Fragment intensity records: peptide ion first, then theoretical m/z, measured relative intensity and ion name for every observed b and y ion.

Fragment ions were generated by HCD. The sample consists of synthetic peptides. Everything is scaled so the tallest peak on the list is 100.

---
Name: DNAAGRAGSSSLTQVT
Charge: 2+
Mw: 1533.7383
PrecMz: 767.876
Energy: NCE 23
peak_mz: [120.066,219.134,230.077,301.114,347.193,372.151,429.173,448.240,487.718,544.260,561.324,585.274,594.784,617.823,648.356,653.341,656.311,658.813,708.347,710.363,713.333,735.388,800.365,822.420,879.442,887.397,950.479,974.429,1087.513,1106.580,1163.601,1188.560,1234.639,1305.676,1316.619]
ab: [2,12,5,8,9,5,1,9,2,8,2,5,16,1,2,2,5,61,100,1,4,1,5,1,1,5,1,5,18,1,3,12,2,1,9]
ann: ["y1","y2","b2","b3","y3","b4","b5","y4","b11^2+","b12^2+","y5","b6","b13^2+","y13^2+","y6","y14^2+","b7","b14^2+","b15^2+","y15^2+","b8","y7","b9","y8","y9","b10","y10","b11","b12","y11","y12","b13","y13","y14","b14"]

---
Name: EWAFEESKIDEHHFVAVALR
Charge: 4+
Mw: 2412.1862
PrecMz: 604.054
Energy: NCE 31
peak_mz: [175.119,288.203,316.129,359.240,456.774,458.309,512.288,525.304,529.346,541.298,584.313,589.825,627.327,628.414,647.339,676.350,700.029,703.881,767.928,775.482,811.444,875.965,912.541,940.487]
ab: [25,12,5,13,43,5,5,23,43,11,11,27,45,47,24,85,100,46,19,61,22,21,21,28]
ann: ["y1","y2","b2","y3","y8^2+","y4","y13^3+","y9^2+","y5","y14^3+","y15^3+","y10^2+","y16^3+","y6","y11^2+","y17^3+","y18^3+","y12^2+","y13^2+","y7","y14^2+","y15^2+","y8","y16^2+"]

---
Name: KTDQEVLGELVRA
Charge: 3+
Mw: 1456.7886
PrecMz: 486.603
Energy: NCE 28
peak_mz: [229.658,230.150,237.121,246.156,294.179,301.643,322.690,345.177,345.224,351.177,379.232,407.719,428.766,436.230,458.309,473.235,500.751,557.293,587.351,602.278,644.373,684.878,701.346,757.457,814.430,856.525,871.452,1000.495,1113.579]
ab: [4,1,1,7,1,8,2,2,24,6,9,2,1,1,36,5,1,1,18,49,100,1,63,29,9,1,4,4,1]
ann: ["y4^2+","b2","b4^2+","y2","y5^2+","b5^2+","y6^2+","b3","y3","b6^2+","y7^2+","b7^2+","y8^2+","b8^2+","y4","b4","b9^2+","b10^2+","y5","b5","y6","b12^2+","b6","y7","b7","y8","b8","b9","b10"]

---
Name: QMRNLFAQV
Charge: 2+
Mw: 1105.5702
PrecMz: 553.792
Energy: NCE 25
peak_mz: [118.086,246.145,260.106,317.182,322.171,395.705,416.207,431.224,464.250,495.253,530.250,643.334,790.403,847.478,861.440,978.519,989.499]
ab: [9,34,1,17,3,13,4,29,6,40,5,35,68,5,100,2,20]
ann: ["y1","y2","b2","y3","b5^2+","b6^2+","b3","b7^2+","y4","b8^2+","b4","b5","b6","y7","b7","y8","b8"]

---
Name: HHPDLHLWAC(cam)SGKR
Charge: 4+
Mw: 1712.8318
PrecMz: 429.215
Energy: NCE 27
peak_mz: [175.119,180.621,224.137,244.106,275.125,300.648,304.153,339.671,346.175,360.235,369.178,372.191,409.885,425.720,432.711,447.267,480.579,487.205,489.253,518.759,526.265,557.782,600.289,607.298,634.293,671.838,678.335,720.364,737.348,864.414]
ab: [21,3,4,3,100,8,9,7,13,19,36,56,83,14,52,44,86,51,73,9,34,26,26,41,4,9,60,18,3,25]
ann: ["y1","y3^2+","y4^2+","b4^2+","b2","b5^2+","y5^2+","y6^2+","b8^3+","y3","b6^2+","y9^3+","y10^3+","b7^2+","y7^2+","y4","y12^3+","b4","y8^2+","b8^2+","y13^3+","y9^2+","b5","y5","b10^2+","y11^2+","y6","y12^2+","b6","y7"]

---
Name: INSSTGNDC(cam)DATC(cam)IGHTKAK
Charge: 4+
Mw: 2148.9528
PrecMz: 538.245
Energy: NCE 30
peak_mz: [147.113,218.150,228.134,315.166,454.548,457.747,503.246,508.271,543.790,560.267,601.303,641.373,674.310,681.319,738.832,789.337,914.488]
ab: [25,10,18,7,14,20,8,54,47,7,100,15,9,31,11,8,7]
ann: ["y1","y2","b2","b3","y12^3+","y8^2+","b5","y9^2+","y10^2+","b6","y11^2+","y6","b7","y12^2+","y13^2+","b8","y8"]

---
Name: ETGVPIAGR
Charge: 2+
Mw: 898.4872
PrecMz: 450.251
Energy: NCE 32
peak_mz: [175.119,231.098,232.140,257.161,288.119,303.178,387.187,416.262,513.314,612.383,669.404,770.452]
ab: [4,3,1,12,7,8,1,5,100,1,15,1]
ann: ["y1","b2","y2","y5^2+","b3","y3","b4","y4","y5","y6","y7","y8"]

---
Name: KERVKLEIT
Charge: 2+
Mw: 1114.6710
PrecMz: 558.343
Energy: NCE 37
peak_mz: [120.066,233.150,257.161,258.145,321.208,351.723,362.192,377.750,414.246,442.272,475.276,498.814,513.314,603.371,641.409,754.493,858.541,883.536,987.583,996.620]
ab: [19,23,1,2,10,2,1,25,15,100,1,62,17,1,35,26,3,89,3,3]
ann: ["y1","y2","b4^2+","b2","b5^2+","y6^2+","y3","b6^2+","b3","b7^2+","y4","b8^2+","b4","y5","b5","b6","y7","b7","y8","b8"]

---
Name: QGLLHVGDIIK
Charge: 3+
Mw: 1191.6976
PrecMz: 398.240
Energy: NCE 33
peak_mz: [147.113,186.087,187.144,244.658,260.197,275.161,299.171,322.703,373.281,391.232,410.719,412.255,447.774,488.308,523.803,532.827,545.329,549.314,644.398,648.383,705.404,781.457,820.431,894.541,933.515]
ab: [100,3,1,1,47,1,5,1,20,86,2,1,32,6,1,8,49,2,52,1,1,14,1,2,1]
ann: ["y1","b2","y3^2+","y4^2+","y2","b5^2+","b3","y6^2+","y3","y7^2+","b8^2+","b4","y8^2+","y4","b10^2+","y10^2+","y5","b5","y6","b6","b7","y7","b8","y8","b9"]